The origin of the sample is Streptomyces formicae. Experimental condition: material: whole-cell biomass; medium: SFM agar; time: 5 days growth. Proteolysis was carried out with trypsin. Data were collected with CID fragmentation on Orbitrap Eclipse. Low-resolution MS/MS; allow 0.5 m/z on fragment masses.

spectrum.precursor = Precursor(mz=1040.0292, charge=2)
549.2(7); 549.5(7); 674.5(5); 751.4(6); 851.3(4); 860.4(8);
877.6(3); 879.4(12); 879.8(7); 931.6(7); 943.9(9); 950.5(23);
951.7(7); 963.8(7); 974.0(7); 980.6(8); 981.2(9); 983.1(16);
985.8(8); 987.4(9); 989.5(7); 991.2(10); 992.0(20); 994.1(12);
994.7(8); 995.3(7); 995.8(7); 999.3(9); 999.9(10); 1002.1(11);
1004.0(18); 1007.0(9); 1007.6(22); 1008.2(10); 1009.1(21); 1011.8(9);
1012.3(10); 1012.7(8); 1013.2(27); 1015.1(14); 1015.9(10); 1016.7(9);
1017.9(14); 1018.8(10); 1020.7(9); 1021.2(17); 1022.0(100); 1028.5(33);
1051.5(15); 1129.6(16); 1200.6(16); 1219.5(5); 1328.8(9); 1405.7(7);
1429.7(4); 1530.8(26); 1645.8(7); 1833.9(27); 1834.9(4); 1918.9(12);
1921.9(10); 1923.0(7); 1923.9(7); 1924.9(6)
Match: (+304.21)-EDTTQATPAGETVLDAR
P(correct): 0.99
PTMs: a TMTpro tag on the N-terminus
Chemical formula: C80[13C]7H144N22[15N]2O34
Calculated mass: 2078.0452 Da
Matched intensity: 30%
Cleavages seen: 11 of 16
Measured neutral mass: 2078.044 Da
Annotated peaks: 1028.5 (y(10)), 1833.9 (b(15)), 1530.8 (y(15)), 950.5 (b(6)), 1129.6 (y(11)), 1200.6 (y(12)), 1051.5 (b(7)), 879.4 (b(5)), 1328.8 (y(13)), 860.4 (y(8)), 1405.7 (b(11)), 1645.8 (y(16)), 549.2 (b(2)), 931.6 (y(9)), 751.4 (b(4)), 674.5 (y(6)), 1219.5 (b(9)), 1429.7 (y(14)), 1834.9 (b(15) M+1)